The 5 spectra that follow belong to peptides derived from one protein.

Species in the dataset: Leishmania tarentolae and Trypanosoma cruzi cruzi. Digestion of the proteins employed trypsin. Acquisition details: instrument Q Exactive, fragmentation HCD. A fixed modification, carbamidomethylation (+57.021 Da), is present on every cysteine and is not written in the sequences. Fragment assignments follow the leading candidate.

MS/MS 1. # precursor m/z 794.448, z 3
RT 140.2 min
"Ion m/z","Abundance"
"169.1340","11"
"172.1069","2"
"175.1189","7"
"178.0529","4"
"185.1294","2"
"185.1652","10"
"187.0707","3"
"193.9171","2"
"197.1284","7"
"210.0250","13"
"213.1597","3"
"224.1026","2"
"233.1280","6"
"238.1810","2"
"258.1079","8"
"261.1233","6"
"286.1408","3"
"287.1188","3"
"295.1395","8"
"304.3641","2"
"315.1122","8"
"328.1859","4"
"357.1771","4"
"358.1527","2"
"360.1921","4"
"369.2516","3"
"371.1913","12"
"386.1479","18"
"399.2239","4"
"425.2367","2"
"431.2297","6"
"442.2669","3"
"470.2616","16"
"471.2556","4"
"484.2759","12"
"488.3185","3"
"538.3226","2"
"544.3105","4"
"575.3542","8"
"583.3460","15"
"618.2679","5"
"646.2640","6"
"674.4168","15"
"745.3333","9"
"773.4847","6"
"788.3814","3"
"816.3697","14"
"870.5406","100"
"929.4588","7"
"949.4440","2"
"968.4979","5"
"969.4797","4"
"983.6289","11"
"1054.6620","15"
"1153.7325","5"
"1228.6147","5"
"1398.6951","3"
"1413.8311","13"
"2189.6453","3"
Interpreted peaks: 175.1189 is y1; 488.3185 is y4; 575.3542 is y5; 674.4168 is y6; 773.4847 is y7; 870.5406 is y8; 983.6289 is y9; 1054.6620 is y10; 1153.7325 is y11; 1413.8311 is y13; 213.1597 is b2; 328.1859 is b3; 399.2239 is b4; 470.2616 is b5; 583.3460 is b6; 968.4979 is b10; 1228.6147 is b12; 1398.6951 is b14; 185.1652 is a2; 442.2669 is a5; 169.1340 is int PV-CO; 185.1294 is int AL; 187.0707 is int DA; 197.1284 is int PV; 233.1280 is int PY-CO; 258.1079 is int DAA; 261.1233 is int PY; 286.1408 is int VDA; 315.1122 is int PGC; 357.1771 is int VDAA; 360.1921 is int PYV; 371.1913 is int DAAL; 386.1479 is int PGCA; 431.2297 is int APYV; 544.3105 is int PYVAL; 646.2640 is int PGCAPY
ID: LVDAALPGCAPYVALPVVSSLLR - firm

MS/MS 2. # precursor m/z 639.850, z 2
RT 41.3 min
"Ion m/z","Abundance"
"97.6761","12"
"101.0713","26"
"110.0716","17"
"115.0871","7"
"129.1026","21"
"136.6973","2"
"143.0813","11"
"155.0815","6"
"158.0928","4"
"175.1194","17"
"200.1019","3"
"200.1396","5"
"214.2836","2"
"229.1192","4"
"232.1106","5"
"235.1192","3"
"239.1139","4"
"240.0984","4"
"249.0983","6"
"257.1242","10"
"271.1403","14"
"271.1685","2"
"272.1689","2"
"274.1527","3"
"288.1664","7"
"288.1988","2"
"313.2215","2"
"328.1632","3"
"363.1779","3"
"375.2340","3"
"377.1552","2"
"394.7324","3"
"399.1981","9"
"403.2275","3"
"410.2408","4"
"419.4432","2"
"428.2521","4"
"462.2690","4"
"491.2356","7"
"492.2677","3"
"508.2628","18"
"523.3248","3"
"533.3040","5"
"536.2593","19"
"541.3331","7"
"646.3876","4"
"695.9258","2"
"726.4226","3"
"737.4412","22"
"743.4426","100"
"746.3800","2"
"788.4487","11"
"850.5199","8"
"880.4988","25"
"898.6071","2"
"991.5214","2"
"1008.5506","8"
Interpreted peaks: 175.1194 is y1; 288.1988 is y2; 375.2340 is y3; 462.2690 is y4; 533.3040 is y5; 646.3876 is y6; 743.4426 is y7; 880.4988 is y8; 1008.5506 is y9; 143.0813 is b2; 271.1403 is b3; 399.1981 is b4; 536.2593 is b5; 158.0928 is y1-NH3; 726.4226 is y7-NH3; 991.5214 is y9-NH3; 115.0871 is a2; 508.2628 is a5; 200.1019 is int AQ; 235.1192 is int HP; 257.1242 is int QQ; 328.1632 is int AQQ; 363.1779 is int QHP; 491.2356 is int QQHP; 101.0713 is Q immonium; 110.0716 is H immonium
ID: AAQQHPLASSLR - firm

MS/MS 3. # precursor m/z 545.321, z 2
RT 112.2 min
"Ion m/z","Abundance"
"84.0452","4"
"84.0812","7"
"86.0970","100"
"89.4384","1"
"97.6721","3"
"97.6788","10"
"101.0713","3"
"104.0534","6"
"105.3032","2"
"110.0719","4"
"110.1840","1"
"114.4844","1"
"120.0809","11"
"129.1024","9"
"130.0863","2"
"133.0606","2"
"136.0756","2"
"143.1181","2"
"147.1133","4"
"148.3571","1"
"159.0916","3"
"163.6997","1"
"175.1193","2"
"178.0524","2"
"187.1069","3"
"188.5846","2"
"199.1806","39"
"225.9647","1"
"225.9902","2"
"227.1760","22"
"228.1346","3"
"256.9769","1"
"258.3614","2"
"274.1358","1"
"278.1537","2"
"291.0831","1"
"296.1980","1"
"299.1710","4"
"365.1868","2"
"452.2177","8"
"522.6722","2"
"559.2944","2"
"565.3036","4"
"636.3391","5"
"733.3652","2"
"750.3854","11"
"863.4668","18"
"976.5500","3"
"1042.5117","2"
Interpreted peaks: 147.1133 is y1; 278.1537 is y2; 365.1868 is y3; 452.2177 is y4; 565.3036 is y5; 636.3391 is y6; 750.3854 is y7; 863.4668 is y8; 976.5500 is y9; 227.1760 is b2; 129.1024 is y1-H2O; 130.0863 is y1-NH3; 199.1806 is a2; 228.1346 is int LN; 299.1710 is int LNA; 84.0812 is K-NH3 immonium; 86.0970 is L/I immonium; 104.0534 is M immonium
ID: LLLNALSSMK - firm

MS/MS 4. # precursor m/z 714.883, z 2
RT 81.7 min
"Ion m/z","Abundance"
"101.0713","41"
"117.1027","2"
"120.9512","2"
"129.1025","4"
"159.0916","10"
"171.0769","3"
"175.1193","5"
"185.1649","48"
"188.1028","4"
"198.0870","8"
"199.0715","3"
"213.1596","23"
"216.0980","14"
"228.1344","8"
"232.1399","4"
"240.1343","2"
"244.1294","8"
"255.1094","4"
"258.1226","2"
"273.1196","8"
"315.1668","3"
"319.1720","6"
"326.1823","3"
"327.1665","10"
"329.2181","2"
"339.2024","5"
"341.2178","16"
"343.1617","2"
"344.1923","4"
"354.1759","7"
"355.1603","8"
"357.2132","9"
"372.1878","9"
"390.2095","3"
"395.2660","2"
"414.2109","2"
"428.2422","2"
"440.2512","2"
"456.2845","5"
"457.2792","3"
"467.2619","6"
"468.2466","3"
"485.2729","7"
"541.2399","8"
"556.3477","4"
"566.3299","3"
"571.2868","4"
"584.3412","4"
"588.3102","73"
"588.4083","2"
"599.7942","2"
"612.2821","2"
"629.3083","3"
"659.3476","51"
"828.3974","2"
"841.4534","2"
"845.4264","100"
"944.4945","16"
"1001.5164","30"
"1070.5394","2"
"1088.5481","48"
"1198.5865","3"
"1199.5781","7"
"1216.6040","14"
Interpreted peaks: 175.1193 is y1; 232.1399 is y2; 319.1720 is y3; 390.2095 is y4; 588.3102 is y6; 659.3476 is y7; 845.4264 is y8; 944.4945 is y9; 1001.5164 is y10; 1088.5481 is y11; 1216.6040 is y12; 213.1596 is b2; 341.2178 is b3; 485.2729 is b5; 584.3412 is b6; 841.4534 is b8; 571.2868 is y6-NH3; 828.3974 is y8-NH3; 414.2109 is y8-H2O^2; 1070.5394 is y11-H2O; 1198.5865 is y12-H2O; 1199.5781 is y12-NH3; 467.2619 is b5-H2O; 468.2466 is b5-NH3; 566.3299 is b6-H2O; 185.1649 is a2; 457.2792 is a5; 556.3477 is a6; 188.1028 is int QS-CO; 198.0870 is int QS-H2O; 216.0980 is int QS; 228.1344 is int VQ; 244.1294 is int SGV; 255.1094 is int QSG-H2O; 258.1226 is int WA; 273.1196 is int QSG; 315.1668 is int VQS; 372.1878 is int VQSG; 101.0713 is Q immonium; 159.0916 is W immonium
ID: LVQSGVWAPTASGR - firm

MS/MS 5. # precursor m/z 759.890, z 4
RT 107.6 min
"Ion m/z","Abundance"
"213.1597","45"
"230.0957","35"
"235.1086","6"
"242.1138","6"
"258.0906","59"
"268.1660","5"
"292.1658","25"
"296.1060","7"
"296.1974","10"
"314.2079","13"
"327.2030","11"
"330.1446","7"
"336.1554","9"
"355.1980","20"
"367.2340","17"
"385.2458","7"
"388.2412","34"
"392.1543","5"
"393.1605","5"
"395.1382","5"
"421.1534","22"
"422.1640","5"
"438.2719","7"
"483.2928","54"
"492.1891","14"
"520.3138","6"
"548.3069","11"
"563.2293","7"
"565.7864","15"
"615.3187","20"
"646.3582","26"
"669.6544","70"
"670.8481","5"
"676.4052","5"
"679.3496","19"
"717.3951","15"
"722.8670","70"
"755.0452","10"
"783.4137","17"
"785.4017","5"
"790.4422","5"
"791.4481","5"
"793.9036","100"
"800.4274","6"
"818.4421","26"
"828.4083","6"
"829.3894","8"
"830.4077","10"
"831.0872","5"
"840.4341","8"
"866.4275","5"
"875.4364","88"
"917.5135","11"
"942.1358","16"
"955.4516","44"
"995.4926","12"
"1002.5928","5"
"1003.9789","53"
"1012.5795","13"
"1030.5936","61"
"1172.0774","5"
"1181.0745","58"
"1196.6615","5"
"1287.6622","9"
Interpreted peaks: 388.2412 is y3; 565.7864 is y12^2; 615.3187 is y13^2; 679.3496 is y14^2; 722.8670 is y15^2; 793.9036 is y17^2; 875.4364 is y18^2; 955.4516 is y19^2; 1003.9789 is y20^2; 669.6544 is y20^3; 1181.0745 is y24^2; 830.4077 is y25^3; 942.1358 is y28^3; 213.1597 is b2; 314.2079 is b3; 385.2458 is b4; 548.3069 is b5; 676.4052 is b6; 917.5135 is b9; 1030.5936 is b10; 840.4341 is b16^2; 828.4083 is y9-H2O; 829.3894 is y9-NH3; 866.4275 is y18-H2O^2; 1172.0774 is y24-H2O^2; 296.1974 is b3-H2O; 367.2340 is b4-H2O; 1012.5795 is b10-H2O; 520.3138 is a5; 1002.5928 is a10; 230.0957 is int PC-CO; 235.1086 is int AY; 242.1138 is int PSG; 258.0906 is int PC; 268.1660 is int GLP; 292.1658 is int YK; 336.1554 is int TAY; 355.1980 is int PSGL; 395.1382 is int CYA; 421.1534 is int PCY; 492.1891 is int PCYA; 563.2293 is int PCYAA
ID: VLTAYKPSGLPCYAASQVNAVAASGGDGRR - firm

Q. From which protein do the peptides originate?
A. CCHC-type domain-containing protein (LtaPh_3328900, A0A640KSM6, Leishmania tarentolae).

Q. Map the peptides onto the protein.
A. LVQSGVWAPTASGR (69-82), VLTAYKPSGLPCYAASQVNAVAASGGDGRR (89-118), LVDAALPGCAPYVALPVVSSLLR (156-178), LLLNALSSMK (602-611), AAQQHPLASSLR (675-686).

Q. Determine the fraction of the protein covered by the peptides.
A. The covered part amounts to 89 of 1224 residues (7%).